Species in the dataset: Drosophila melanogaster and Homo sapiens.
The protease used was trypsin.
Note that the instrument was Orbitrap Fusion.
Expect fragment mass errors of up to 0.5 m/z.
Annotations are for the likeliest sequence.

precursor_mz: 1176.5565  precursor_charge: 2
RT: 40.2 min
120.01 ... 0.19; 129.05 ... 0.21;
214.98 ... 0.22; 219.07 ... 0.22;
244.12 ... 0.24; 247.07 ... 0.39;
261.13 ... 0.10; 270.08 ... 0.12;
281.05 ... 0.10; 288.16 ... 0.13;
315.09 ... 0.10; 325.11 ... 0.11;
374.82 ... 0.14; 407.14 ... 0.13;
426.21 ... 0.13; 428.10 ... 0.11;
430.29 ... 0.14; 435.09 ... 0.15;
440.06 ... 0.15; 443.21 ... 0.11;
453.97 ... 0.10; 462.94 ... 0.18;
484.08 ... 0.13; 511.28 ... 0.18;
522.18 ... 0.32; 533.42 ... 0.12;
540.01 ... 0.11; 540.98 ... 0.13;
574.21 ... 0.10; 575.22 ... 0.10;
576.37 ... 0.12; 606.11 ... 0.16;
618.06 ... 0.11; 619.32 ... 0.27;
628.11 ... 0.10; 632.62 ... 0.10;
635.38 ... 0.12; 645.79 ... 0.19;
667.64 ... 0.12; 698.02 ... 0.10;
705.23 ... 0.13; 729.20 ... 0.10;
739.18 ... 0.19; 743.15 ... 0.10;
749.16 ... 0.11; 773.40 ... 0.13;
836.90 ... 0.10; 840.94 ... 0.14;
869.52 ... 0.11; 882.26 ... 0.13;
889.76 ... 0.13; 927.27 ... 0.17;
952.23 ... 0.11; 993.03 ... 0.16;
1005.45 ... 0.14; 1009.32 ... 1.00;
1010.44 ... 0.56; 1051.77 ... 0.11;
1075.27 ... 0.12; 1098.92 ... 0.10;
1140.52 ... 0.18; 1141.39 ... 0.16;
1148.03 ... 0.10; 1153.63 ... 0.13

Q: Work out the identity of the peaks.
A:
1009.32 → y8
1010.44 → y8 M+1
247.07 → b2
522.18 → y4
219.07 → a2
120.01 → F immonium
1140.52 → y9
1141.39 → y9 M+1
435.09 → y3
288.16 → y2
705.23 → b6
270.08 → y2-H2O
635.38 → y5
443.21 → b4-H2O

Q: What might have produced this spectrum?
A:
#1 VFITDEFNDMMPNYLSFIR [0.99]

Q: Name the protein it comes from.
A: Heat shock protein 83 (Gp93, Q9VAY2, Drosophila melanogaster), residues 415 to 433.